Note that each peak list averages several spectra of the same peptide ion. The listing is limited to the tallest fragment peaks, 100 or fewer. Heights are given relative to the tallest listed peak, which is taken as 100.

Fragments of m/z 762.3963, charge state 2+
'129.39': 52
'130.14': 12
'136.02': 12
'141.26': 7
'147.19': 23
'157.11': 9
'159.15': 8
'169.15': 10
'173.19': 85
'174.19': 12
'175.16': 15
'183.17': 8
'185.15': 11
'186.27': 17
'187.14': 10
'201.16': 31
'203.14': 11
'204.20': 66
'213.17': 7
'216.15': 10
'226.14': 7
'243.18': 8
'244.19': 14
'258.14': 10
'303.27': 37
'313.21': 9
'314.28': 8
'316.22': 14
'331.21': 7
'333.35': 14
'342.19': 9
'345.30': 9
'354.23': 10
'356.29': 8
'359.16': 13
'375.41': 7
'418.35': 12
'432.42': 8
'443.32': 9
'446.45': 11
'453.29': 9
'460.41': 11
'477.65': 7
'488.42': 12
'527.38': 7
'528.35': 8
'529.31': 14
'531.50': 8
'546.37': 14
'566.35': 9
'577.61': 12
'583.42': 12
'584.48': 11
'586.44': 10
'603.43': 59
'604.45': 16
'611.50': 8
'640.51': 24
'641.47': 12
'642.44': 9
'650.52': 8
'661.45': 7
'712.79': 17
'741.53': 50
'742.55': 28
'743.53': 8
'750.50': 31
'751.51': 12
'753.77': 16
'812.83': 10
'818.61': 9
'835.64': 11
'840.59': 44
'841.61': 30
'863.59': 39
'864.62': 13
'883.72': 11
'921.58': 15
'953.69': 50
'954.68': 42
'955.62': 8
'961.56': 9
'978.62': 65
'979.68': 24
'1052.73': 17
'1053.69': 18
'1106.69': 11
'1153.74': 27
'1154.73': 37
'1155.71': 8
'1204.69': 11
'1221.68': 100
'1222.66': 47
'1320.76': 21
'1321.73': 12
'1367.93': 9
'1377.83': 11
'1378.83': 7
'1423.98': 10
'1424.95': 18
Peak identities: 147.19 y1 | 204.20 y2 | 303.27 y3 | 418.35 y4 | 546.37 y5 | 661.45 y6 | 331.21 y6^2 | 921.58 y8 | 375.41 b3 | 488.42 b4 | 603.43 b5 | 750.50 b6 | 863.59 b7 | 432.42 b7^2 | 978.62 b8 | 1106.69 b9 | 1221.68 b10 | 1320.76 b11 | 1377.83 b12 | 130.14 y1-17 | 186.27 y2-18 | 528.35 y5-18 | 529.31 y5-17 | 586.44 b5-17 | 961.56 b8-17 | 1204.69 b10-17 | 460.41 a4 | 753.77 p-18^2 | 604.45 b5+i | 751.51 b6+i | 864.62 b7+i | 979.68 b8+i | 1222.66 b10+i | 1321.73 b11+i | 1378.83 b12+i
Call: RAFLDFLDQDVGK (very strong, 99%)
Mods: none | Formula: C69H106N18O21 | Calculated monoisotopic mass: 1522.7780 Da | Intensity explained: 43% | Order not shown by the fragments: R1-F3

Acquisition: The sample analysed here came from Zea mays. Ions fragmented via HCD. Expect fragment mass errors of up to 0.5 m/z.